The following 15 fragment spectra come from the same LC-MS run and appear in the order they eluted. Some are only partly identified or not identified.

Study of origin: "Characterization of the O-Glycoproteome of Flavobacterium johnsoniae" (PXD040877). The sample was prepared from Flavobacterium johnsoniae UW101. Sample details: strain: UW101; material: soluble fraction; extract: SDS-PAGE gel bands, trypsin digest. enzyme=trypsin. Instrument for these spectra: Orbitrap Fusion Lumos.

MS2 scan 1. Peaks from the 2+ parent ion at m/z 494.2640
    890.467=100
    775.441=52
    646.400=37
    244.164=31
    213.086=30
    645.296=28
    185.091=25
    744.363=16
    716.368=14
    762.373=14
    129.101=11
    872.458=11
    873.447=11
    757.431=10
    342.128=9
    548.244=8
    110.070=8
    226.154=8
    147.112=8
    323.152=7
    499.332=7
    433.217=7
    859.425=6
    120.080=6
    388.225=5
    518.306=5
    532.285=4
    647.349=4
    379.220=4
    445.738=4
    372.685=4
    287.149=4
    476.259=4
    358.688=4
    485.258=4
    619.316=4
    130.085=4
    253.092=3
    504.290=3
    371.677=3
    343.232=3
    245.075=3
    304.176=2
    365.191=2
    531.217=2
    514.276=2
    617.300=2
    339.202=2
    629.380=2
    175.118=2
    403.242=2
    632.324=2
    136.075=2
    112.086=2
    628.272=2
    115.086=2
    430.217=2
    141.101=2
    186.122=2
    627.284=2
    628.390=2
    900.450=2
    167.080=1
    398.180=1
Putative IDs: {"PDEFRVPK": 0.99}
Modifications: none; Error: -5.1 ppm; Share of listed intensity explained: 84%
Peak annotations:
  890.467 y7
  775.441 y6
  646.400 y5
  244.164 y2
  213.086 b2
  645.296 b5
  185.091 a2
  744.363 b6
  716.368 a6
  129.101 y1-18
  872.458 y7-18
  873.447 y7-17
  757.431 y6-18
  342.128 b3
  548.244 int DEFR
  226.154 y2-18
  147.112 y1
  323.152 b5^2
  499.332 y4
  433.217 int EFR
  120.080 immonium F
  388.225 y6^2
  532.285 int EFRV
  379.220 y6-18^2
  445.738 y7^2
  372.685 b6^2
  485.258 prec-18^2
  130.085 y1-17
  343.232 y3
  245.075 int DE
  304.176 int FR
  617.300 a5
  629.380 y5-17
  403.242 int FRV
  112.086 immonium R-17
  628.272 b5-17
  627.284 b5-18

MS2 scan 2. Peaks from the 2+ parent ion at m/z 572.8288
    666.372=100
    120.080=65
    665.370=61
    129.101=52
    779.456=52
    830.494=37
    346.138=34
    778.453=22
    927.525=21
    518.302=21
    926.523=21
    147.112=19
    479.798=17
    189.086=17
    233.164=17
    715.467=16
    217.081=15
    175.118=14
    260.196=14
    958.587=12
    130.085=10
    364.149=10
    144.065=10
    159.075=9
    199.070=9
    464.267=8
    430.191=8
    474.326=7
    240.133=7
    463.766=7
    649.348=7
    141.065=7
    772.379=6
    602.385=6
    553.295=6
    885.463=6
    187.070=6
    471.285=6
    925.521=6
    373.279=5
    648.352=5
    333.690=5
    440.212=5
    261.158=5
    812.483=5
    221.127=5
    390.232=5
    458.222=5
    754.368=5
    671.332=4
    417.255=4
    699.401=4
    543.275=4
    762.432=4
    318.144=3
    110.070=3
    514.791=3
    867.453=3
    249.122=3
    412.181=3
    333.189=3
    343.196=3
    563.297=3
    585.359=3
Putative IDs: {"GEKDLQTLLK": 0.99}
Modifications: none; Error: -6.0 ppm; Share of listed intensity explained: 31%
Peak annotations:
  129.101 y1-18
  830.494 y7
  147.112 y1
  479.798 y8^2
  715.467 y6
  260.196 y2
  958.587 y8
  130.085 y1-17
  159.075 a2
  430.191 b4
  474.326 y4
  772.379 b7
  602.385 y5
  885.463 b8
  187.070 b2
  471.285 y8-17^2
  373.279 y3
  812.483 y7-18
  458.222 int DLQT
  754.368 b7-18
  671.332 b6
  543.275 b5
  867.453 b8-18
  412.181 b4-18
  343.196 int LQT
  585.359 y5-17

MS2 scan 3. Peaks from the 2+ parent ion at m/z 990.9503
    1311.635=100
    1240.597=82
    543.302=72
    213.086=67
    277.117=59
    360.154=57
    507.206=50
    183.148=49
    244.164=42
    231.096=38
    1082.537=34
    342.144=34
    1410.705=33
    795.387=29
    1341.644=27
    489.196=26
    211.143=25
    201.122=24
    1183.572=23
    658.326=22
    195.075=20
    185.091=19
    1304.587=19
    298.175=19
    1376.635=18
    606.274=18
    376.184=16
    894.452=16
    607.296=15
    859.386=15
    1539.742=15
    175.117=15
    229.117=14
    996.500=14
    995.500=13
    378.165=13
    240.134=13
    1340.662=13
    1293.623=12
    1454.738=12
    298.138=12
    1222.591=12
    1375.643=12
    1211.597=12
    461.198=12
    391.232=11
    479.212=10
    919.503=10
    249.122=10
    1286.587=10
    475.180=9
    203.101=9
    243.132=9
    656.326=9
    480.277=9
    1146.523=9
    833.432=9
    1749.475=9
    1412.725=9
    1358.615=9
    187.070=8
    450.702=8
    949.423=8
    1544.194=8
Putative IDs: {"[+42.0106]-STFEVAGTSTVHDWVM[+15.9949]R": 0.75, "[+42.0106]-STFEVAGTSTVHDW[+15.9949]VMR": 0.15}
Peak annotations, assuming the first:
  1311.635 y12-64
  1240.597 y11-64
  543.302 y4-64
  213.086 b2-18
  360.154 b3-18
  507.206 b4
  231.096 b2
  1082.537 y9-64
  1410.705 y13-64
  795.387 y6-64
  489.196 b4-18
  1183.572 y10-64
  658.326 y5-64
  1304.587 y11
  1376.635 y12 iso1
  606.274 b5
  376.184 int FEV
  894.452 y7-64
  607.296 y4
  859.386 y6
  1539.742 y14-64
  175.117 y1
  996.500 y8-64 iso1
  995.500 y8-64
  378.165 b3
  1375.643 y12
  479.212 a4
  1286.587 y11-18
  203.101 a2
  1146.523 y9
  1358.615 y12-17

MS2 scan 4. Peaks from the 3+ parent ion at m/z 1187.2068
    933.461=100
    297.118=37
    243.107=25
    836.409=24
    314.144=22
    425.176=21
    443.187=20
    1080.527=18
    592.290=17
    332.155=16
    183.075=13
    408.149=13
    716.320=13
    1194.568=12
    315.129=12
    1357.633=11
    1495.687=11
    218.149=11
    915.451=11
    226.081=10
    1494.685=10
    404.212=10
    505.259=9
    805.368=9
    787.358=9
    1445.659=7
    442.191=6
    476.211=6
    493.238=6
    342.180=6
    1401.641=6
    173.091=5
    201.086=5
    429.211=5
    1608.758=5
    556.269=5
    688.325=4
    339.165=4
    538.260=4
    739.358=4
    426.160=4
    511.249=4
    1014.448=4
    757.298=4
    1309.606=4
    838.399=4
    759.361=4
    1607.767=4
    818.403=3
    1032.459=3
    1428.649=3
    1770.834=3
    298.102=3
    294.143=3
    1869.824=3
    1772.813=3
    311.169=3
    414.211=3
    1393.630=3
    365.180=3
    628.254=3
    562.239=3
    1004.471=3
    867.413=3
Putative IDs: {"EANQIDSPSEQGEEKFYLHYNFPPFSTGEAK": 0.99}
Modifications: none; Error: -6.5 ppm; Share of listed intensity explained: 76%
Peak annotations:
  933.461 y9
  297.118 b3-18
  243.107 int NQ
  836.409 y8
  314.144 int ANQ
  425.176 b4-18
  443.187 b4
  1080.527 y10
  592.290 y6
  183.075 b2-18
  1194.568 y11
  315.129 b3
  1357.633 y12
  1495.687 y13 iso1
  218.149 y2
  915.451 y9-18
  1494.685 y13
  404.212 y4
  505.259 y5
  442.191 int PSEQ
  342.180 int FPP
  1401.641 y24^2
  173.091 a2
  201.086 b2
  429.211 int PPFS
  1608.758 y14 iso1
  556.269 b5
  538.260 b5-18
  739.358 y7
  426.160 b4-17
  1309.606 y22^2
  1607.767 y14
  818.403 y8-18
  1770.834 y15
  298.102 b3-17
  414.211 int YLH
  628.254 int PSEQGE
  562.239 int HYNF

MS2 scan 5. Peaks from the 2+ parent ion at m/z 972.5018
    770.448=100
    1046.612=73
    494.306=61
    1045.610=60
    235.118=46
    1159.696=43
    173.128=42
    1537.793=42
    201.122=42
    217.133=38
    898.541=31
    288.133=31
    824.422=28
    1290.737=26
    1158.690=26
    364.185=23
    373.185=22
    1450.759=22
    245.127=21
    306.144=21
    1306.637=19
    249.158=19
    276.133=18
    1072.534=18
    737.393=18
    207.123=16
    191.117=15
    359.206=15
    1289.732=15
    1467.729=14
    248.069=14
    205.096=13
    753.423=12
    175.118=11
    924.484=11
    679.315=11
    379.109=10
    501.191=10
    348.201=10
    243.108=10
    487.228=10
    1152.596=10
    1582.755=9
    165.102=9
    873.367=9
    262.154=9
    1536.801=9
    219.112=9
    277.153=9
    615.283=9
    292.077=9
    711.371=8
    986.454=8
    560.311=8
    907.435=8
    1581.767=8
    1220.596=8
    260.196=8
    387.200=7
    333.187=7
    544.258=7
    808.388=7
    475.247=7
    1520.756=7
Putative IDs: {"FGTVSC[+57.0215]MIFKPLVQTGR via the M+3 peak": 0.99}
Modifications: carbamidomethylation on C6; Share of listed intensity explained: 43%
Peak annotations:
  770.448 y7
  1046.612 y9 iso1
  1045.610 y9
  1159.696 y10 iso1
  1537.793 y13 iso1
  898.541 y8
  288.133 b3-18
  1290.737 y11 iso1
  1158.690 y10
  306.144 b3
  1289.732 y11
  205.096 b2
  753.423 y7-17
  175.118 y1
  379.109 int SC[+57.0215]M
  1536.801 y13
  560.311 y5
  387.200 b4-18
  333.187 y3

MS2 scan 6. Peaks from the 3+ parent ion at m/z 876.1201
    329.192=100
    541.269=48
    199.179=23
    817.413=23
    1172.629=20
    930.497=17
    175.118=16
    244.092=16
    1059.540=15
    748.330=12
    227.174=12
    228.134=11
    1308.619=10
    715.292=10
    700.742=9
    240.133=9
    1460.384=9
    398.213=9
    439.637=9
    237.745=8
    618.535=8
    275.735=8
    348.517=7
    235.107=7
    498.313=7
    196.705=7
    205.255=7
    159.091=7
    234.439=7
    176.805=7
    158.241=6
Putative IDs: {"LLNEDQKQLDEKLEIYIPN[+0.9840]GPR": 0.90}
Modifications: deamidation on N19; Error: -10.1 ppm; Share of listed intensity explained: 65%
Peak annotations:
  329.192 y3
  541.269 y5
  199.179 a2
  817.413 y7
  1172.629 y10
  930.497 y8
  175.118 y1
  244.092 int NE
  1059.540 y9
  227.174 b2
  228.134 int LN

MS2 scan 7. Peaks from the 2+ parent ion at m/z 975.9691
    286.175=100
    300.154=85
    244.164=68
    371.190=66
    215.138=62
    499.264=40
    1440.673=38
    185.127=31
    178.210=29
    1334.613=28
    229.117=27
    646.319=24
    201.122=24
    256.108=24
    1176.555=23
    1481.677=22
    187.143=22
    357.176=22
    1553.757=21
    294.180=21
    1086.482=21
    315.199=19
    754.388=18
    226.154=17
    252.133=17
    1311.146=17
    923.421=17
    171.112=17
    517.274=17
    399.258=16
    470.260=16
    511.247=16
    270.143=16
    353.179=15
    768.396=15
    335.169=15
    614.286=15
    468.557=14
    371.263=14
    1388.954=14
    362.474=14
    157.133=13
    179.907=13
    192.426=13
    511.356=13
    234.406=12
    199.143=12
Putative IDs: {"ADIAVFSAGGDTSLEW[+15.9949]APK": 0.90}
Modifications: oxidation on W16; Error: -6.9 ppm; Share of listed intensity explained: 37%
Peak annotations:
  300.154 b3
  244.164 y2
  371.190 b4
  499.264 y4-18
  1334.613 y13
  646.319 y5
  1176.555 y11
  1481.677 y14
  315.199 y3
  226.154 y2-18
  517.274 y4
  470.260 b5
  353.179 b4-18

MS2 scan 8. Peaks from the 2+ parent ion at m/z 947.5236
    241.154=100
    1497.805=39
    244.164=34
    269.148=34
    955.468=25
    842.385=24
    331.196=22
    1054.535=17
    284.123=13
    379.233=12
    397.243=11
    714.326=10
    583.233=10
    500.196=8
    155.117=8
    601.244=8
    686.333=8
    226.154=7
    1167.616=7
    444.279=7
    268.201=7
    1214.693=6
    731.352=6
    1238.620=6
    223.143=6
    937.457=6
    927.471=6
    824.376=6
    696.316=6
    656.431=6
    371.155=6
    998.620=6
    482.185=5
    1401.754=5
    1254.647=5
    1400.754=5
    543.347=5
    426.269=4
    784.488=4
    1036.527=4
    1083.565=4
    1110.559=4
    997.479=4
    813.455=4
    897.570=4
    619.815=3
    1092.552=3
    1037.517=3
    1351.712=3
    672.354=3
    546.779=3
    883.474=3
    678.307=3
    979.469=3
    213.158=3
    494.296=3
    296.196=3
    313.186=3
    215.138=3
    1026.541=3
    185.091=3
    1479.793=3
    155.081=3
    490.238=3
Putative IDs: {"[+26.0157]-ELKPGESETLQLVLSPK": 0.85}
Modifications: an acetaldehyde adduct on the N-terminus; Error: -7.0 ppm; Share of listed intensity explained: 68%
Peak annotations:
  241.154 a2
  1497.805 y14
  244.164 y2
  269.148 b2
  331.196 y3
  284.123 int PGE
  379.233 b3-18
  397.243 b3
  500.196 int PGESE
  601.244 int PGESET
  226.154 y2-18
  444.279 y4
  1214.693 y11
  1238.620 b11
  656.431 y6
  371.155 int PGES
  998.620 y9
  1401.754 y13 iso1
  1400.754 y13
  543.347 y5
  426.269 y4-18
  784.488 y7
  1110.559 b10
  997.479 b9
  813.455 y15^2
  897.570 y8
  619.815 b11^2
  1092.552 b10-18
  1351.712 b12
  546.779 b10-18^2
  979.469 b9-18
  213.158 int LV
  494.296 b4
  313.186 y3-18
  215.138 int TL
  185.091 int SP
  1479.793 y14-18
  155.081 int PG
  490.238 b9-18^2

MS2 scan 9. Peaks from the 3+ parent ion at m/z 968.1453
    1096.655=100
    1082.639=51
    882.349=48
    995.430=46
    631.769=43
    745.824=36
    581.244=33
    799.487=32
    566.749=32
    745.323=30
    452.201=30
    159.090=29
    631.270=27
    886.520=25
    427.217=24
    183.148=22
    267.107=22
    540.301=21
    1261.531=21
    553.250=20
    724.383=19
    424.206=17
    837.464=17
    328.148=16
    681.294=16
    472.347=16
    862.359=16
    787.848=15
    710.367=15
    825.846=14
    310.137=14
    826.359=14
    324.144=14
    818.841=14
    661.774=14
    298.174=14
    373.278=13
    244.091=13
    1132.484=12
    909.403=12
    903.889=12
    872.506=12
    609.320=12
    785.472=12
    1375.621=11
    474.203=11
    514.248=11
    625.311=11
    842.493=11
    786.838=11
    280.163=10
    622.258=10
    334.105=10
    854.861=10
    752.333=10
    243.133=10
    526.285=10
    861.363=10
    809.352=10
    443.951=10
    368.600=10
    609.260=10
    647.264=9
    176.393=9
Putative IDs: {"GAWHEWDIHEIDM[+15.9949]AVPLSPSE[+14.0157]VLLK": 0.80}
Peak annotations:
  1096.655 y10
  882.349 b7
  995.430 b8
  745.824 b12^2 iso1
  581.244 b5
  799.487 y7
  566.749 b9^2
  745.323 b12^2
  452.201 b4
  159.090 immonium W
  631.270 b10^2
  886.520 y8
  427.217 int PSE[+14.0157]V
  267.107 int HE
  540.301 int PSE[+14.0157]VL
  1261.531 b10
  553.250 a5
  424.206 a4
  328.148 int PSE[+14.0157]
  472.347 y4
  310.137 int PSE[+14.0157]-18
  324.144 int WH
  818.841 b13^2
  298.174 int PLS
  373.278 y3
  1132.484 b9
  903.889 b15^2
  280.163 int PLS-18
  622.258 b10-18^2
  334.105 int DM[+15.9949]A
  243.133 int EI

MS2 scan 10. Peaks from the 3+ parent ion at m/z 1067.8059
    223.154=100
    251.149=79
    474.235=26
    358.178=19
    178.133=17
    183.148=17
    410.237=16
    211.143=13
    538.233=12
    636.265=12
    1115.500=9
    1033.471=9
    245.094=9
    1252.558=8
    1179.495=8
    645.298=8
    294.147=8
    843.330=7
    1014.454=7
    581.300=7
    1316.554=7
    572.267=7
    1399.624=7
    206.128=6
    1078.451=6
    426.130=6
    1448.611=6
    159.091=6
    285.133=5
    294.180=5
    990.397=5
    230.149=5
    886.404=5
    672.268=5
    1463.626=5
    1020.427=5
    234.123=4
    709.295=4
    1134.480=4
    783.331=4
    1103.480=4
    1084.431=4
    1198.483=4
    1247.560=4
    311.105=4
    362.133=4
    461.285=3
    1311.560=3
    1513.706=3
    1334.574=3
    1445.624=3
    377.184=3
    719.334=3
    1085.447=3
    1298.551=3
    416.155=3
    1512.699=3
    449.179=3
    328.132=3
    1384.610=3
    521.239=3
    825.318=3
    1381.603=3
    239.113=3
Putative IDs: {"HLPIM[+15.9949]YDFWDNILFHTGNFDGNPMM[+31.9898]K": 0.15, "HLPIM[+15.9949]YDFWDNILFHTGNFDGNPM[+31.9898]MK": 0.15}
Peak annotations, assuming the first:
  223.154 a2
  251.149 b2
  358.178 int PIM[+15.9949]
  183.148 int LP-28
  211.143 int LP
  538.233 y4
  636.265 int PIM[+15.9949]YD
  1033.471 b8
  1316.554 b10-18
  426.130 int M[+15.9949]YD
  1448.611 b11
  159.091 immonium W
  285.133 int FH
  886.404 b7
  709.295 y6
  783.331 int PIM[+15.9949]YDF
  311.105 int M[+15.9949]Y
  461.285 b4
  1334.574 b10
  377.184 b6-18^2
  416.155 int WDN
  449.179 int DFW
  521.239 int PIM[+15.9949]Y
  239.113 int HT

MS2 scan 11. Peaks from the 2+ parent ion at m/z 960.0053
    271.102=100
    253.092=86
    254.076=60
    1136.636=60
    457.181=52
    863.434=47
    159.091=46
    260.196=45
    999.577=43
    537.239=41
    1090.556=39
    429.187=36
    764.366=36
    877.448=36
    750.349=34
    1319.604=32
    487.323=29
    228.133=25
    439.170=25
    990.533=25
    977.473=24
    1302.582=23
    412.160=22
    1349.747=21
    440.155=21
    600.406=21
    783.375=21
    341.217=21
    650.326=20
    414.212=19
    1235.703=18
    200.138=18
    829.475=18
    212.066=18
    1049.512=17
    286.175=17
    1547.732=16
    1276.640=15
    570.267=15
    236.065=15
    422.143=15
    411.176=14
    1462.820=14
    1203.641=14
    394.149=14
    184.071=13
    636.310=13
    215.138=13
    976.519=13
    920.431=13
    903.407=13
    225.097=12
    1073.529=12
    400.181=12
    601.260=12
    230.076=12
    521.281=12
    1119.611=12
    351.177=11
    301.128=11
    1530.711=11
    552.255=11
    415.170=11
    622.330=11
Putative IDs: no reliable match

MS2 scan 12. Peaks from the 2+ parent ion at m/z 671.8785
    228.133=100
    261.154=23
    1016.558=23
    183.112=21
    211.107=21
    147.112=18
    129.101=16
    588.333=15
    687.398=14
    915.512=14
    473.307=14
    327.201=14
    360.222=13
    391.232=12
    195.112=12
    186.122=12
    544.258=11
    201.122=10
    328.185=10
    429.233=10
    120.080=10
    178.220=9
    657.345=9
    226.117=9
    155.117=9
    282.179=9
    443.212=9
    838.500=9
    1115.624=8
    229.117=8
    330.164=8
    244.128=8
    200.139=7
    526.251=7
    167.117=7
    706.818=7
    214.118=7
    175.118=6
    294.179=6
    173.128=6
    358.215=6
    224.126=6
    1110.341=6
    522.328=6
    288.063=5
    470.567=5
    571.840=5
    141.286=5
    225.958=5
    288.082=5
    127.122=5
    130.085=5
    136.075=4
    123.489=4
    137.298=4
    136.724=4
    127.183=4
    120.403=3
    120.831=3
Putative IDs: {"LNVTN[+0.9840]LVDLVNK": 0.95}
Modifications: deamidation on N5; Error: -5.9 ppm; Share of listed intensity explained: 67%
Peak annotations:
  228.133 b2
  261.154 y2
  1016.558 y9
  183.112 int VT-18
  211.107 b2-17
  147.112 y1
  129.101 y1-18
  588.333 y5
  687.398 y6
  915.512 y8
  473.307 y4
  327.201 b3
  360.222 y3
  186.122 int NV-28
  201.122 int VT
  328.185 int N[+0.9840]LV
  429.233 int VTN[+0.9840]L
  443.212 int N[+0.9840]LVD
  1115.624 y10
  229.117 int N[+0.9840]L
  330.164 int TN[+0.9840]L
  244.128 y2-17
  200.139 a2
  526.251 b5-17
  214.118 int NV
  173.128 int VT-28
  130.085 y1-17

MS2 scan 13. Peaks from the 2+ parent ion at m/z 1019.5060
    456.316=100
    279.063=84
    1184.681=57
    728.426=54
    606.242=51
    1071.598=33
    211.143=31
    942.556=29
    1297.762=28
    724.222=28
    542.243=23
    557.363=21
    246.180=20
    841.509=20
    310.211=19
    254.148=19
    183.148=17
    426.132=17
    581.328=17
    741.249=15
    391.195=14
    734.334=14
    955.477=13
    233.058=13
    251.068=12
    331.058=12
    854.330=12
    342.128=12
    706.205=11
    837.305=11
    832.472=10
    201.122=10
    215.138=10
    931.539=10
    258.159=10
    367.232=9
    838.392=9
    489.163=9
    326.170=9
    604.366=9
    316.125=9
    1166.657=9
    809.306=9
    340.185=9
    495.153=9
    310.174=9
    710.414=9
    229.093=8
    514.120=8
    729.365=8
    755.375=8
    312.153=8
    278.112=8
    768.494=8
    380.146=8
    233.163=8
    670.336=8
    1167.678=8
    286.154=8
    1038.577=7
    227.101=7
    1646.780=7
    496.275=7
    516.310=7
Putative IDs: {"M[+31.9898]DFSNNILETIGNTPLVK": 0.85}
Modifications: dioxidation on M1; Error: -5.6 ppm; Share of listed intensity explained: 60%
Peak annotations:
  456.316 y4
  279.063 b2
  1184.681 y11
  728.426 y7
  1071.598 y10
  211.143 int PL
  942.556 y9
  1297.762 y12
  724.222 b6-17
  557.363 y5
  246.180 y2
  841.509 y8
  310.211 int PLV
  183.148 int PL-28
  426.132 b3
  741.249 b6
  251.068 a2
  854.330 b7
  837.305 b7-17
  215.138 int TI
  316.125 int SNN
  495.153 b4-18
  710.414 y7-18
  229.093 int NN

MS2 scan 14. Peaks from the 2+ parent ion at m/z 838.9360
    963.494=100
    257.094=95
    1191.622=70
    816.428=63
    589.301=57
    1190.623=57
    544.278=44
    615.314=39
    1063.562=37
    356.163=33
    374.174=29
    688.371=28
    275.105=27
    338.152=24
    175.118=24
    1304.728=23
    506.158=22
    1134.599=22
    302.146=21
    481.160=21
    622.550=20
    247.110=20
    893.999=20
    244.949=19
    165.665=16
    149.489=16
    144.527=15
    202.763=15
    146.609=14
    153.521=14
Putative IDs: {"[+42.0106]-MTVIGAVFGAVGTAGQR": 0.90}
Modifications: acetylation on the N-terminus; Error: -8.4 ppm; Share of listed intensity explained: 68%
Peak annotations:
  963.494 y10
  257.094 b2-18
  1191.622 y13 iso1
  816.428 y9
  589.301 y6
  1190.623 y13
  544.278 b5
  615.314 b6
  356.163 b3-18
  374.174 b3
  688.371 y7
  275.105 b2
  175.118 y1
  247.110 a2

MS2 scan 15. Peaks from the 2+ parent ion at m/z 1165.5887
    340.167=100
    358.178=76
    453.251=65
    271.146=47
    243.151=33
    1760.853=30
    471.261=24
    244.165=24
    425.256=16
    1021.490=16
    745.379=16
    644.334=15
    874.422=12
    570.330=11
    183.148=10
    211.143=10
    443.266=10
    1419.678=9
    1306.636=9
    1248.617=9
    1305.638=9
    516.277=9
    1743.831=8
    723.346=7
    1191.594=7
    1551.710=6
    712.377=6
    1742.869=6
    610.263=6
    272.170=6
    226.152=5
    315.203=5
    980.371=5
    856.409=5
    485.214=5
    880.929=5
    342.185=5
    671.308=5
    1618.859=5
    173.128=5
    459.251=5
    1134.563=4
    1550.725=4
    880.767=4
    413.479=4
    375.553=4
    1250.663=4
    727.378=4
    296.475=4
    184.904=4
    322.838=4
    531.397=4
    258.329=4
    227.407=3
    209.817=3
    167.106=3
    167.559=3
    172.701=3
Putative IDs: {"[+26.0157]-MLSIVPLMNGGGLFETGAGGSAPK": 0.90}
Modifications: an acetaldehyde adduct on the N-terminus; Error: -7.8 ppm; Share of listed intensity explained: 82%
Peak annotations:
  340.167 b3-18
  358.178 b3
  453.251 b4-18
  271.146 b2
  243.151 a2
  1760.853 y19
  471.261 b4
  244.165 y2
  1021.490 y11
  745.379 y9
  644.334 y8
  874.422 y10
  570.330 b5
  183.148 int PL-28
  211.143 int PL
  443.266 a4
  1419.678 y16
  1306.636 y15 iso1
  1248.617 y14
  1305.638 y15
  516.277 y6
  1743.831 y19-17
  1191.594 y13
  226.152 y2-18
  315.203 y3
  856.409 y10-18
  880.929 y19^2
  342.185 int PLM
  459.251 y5
  1134.563 y12
  1550.725 y17